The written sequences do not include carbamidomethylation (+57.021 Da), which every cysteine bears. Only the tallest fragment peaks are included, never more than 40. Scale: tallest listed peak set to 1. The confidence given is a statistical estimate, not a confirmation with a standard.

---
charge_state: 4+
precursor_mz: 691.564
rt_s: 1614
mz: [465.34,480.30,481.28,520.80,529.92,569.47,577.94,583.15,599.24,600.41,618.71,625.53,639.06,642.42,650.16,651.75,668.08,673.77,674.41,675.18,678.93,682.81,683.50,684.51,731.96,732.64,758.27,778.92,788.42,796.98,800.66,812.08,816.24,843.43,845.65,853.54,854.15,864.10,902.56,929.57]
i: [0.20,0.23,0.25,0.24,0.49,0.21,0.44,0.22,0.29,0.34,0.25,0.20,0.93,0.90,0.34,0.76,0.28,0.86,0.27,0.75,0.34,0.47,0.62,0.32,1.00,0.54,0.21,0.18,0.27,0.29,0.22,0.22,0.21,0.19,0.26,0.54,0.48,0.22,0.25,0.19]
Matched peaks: 639.06 [y14++], 674.41 [y15++ +A], 731.96 [y16++ +D], 853.54 [y18++ +NE], 569.47 [y18+++], 465.34 [b9++], 529.92 [b10++ +E], 481.28 [b5-H2O], 843.43 [b16-H2O++]
Best match: SSRPAGDEEENEDADTNGVSGGAAATKK (90%)
PTMs: none | Molecular formula: C108H175N35O50 | Matched intensity: 26% | Organism: Trypanosoma brucei | Neutral mass: 2762.227 Da | Residues the ladder does not order: S1-E9, N11-E12, D15-K28

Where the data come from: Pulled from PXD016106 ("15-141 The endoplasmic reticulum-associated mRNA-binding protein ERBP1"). Source organism: Trypanosoma brucei. Sample conditions: material: bloodstream-form cells, affinity-purified protein complexes; extract: tandem affinity purification eluate. Peptides were produced with trypsin as the protease. How were the spectra acquired? On LTQ Orbitrap, using CID. Fragment tolerance: 0.5 m/z.